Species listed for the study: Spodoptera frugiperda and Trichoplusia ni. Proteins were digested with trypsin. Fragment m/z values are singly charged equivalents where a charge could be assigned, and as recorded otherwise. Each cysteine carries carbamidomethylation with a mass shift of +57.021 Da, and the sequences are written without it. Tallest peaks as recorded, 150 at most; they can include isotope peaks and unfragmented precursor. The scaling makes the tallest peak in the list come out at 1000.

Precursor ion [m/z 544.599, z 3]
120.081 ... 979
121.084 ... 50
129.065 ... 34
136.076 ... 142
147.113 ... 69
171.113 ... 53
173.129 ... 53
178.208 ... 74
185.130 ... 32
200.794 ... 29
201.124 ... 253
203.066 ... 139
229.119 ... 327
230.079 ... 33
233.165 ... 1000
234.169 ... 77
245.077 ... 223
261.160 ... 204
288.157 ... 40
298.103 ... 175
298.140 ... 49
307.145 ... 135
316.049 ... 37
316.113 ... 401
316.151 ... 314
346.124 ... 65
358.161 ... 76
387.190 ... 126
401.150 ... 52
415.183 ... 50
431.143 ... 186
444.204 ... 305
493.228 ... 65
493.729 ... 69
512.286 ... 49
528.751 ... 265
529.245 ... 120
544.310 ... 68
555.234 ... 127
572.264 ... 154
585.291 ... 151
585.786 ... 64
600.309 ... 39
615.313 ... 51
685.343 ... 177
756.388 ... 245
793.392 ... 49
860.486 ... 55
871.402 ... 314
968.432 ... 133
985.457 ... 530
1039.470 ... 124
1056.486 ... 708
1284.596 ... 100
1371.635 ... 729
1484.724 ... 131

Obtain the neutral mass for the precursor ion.
A neutral mass of 1630.775 Da follows from (m/z − 1.00728) × 3.

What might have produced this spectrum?
* FLSDIANDALQHCK 99%

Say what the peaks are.
233.165 is a2, 120.081 is imm(F), 1371.635 is y12, 1056.486 is y9, 985.457 is y8, 229.119 is internal DI, 316.151 is internal LSD, 871.402 is y7, 444.204 is y3, 528.751 is y9^2+, 201.124 is internal LS, 756.388 is y6, 261.160 is b2, 685.343 is y5, 572.264 is y4, 585.291 is y10^2+, 203.066 is internal SD, 307.145 is y2, 968.432 is y8-NH3, 1484.724 is y13, 555.234 is y4-NH3, 387.190 is internal SDIA, 1039.470 is y9-NH3, 1284.596 is y11, 234.169 is a2 iso1, 493.729 is y8^2+ iso1, 147.113 is y1, 493.228 is y8^2+, 173.129 is internal LS-CO, 121.084 is imm(F) iso1, 298.140 is internal LSD-H2O, 230.079 is internal ND, 185.130 is internal IA

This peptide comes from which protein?
SFRICE_019250 (LOC118279040, A0A2H1WBD8, Spodoptera frugiperda), residues 69 to 82 (other genes whose proteins hold it: 1).

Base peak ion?
Peak at m/z 233.165, assigned a2: the first 2 residues (FL), charge 1+, minus CO.

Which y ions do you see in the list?
y1, y2, y3, y4, y5, y6, y7, y8, y9, y10, y11, y12 and y13.

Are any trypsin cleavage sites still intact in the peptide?
Count: 0.